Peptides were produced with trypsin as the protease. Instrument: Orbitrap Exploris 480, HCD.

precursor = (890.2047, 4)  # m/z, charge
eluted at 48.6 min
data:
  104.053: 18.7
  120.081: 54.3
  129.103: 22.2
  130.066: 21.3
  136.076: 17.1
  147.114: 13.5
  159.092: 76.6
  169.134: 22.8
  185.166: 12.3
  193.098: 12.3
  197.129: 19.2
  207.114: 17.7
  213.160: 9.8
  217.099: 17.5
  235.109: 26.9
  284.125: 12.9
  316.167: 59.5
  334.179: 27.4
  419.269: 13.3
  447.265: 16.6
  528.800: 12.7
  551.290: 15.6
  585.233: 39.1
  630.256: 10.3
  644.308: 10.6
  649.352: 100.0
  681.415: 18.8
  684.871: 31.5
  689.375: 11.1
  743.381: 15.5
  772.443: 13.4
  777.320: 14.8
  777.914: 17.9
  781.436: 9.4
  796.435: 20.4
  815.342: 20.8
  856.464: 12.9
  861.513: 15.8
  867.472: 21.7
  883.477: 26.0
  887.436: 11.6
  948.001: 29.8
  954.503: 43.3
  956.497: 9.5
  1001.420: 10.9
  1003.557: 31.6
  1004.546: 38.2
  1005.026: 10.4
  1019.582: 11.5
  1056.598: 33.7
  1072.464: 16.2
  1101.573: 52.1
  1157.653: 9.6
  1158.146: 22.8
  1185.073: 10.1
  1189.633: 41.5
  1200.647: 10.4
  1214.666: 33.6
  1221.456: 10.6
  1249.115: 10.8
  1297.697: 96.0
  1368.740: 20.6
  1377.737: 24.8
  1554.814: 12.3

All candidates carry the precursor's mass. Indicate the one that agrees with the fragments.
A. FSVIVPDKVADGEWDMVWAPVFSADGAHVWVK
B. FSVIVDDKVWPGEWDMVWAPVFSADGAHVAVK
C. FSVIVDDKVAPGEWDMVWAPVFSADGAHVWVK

B
Matched b and y ions stand at 7 for A, 21 for B and 6 for C.

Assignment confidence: 99%
Assignments:
y(1)	147.114
y(7)	681.415
y(8)	796.435
y(9)	867.472
y(10)	954.503
y(11)	1101.573
y(11)++	551.290
y(12)	1200.647
y(13)	1297.697
y(13)++	649.352
y(14)	1368.740
y(14)++	684.871
y(15)	1554.814
y(15)++	777.914
y(22)++	1185.073
b(2)	235.109
b(3)	334.179
b(4)	447.265
b(9)	1003.557
b(10)	1189.633
b(15)++	887.436
y(1)-H2O	129.103
b(2)-H2O	217.099
b(3)-H2O	316.167
a(2)	207.114
a(4)	419.269
internal-PV-CO	169.134
internal-VI-CO	185.166
internal-PV	197.129
internal-VI	213.160
internal-PGE	284.125
internal-PGEWD	585.233
imm. M	104.053
imm. F	120.081
imm. W	159.092
Further peaks fit a co-eluting peptide: EGNFGAAFGNVDENMLEGFALYGTPEEVVEKVK [z=4] - y(9) 1056.598, y(10) 1157.653, y(11) 1214.666, y(12) 1377.737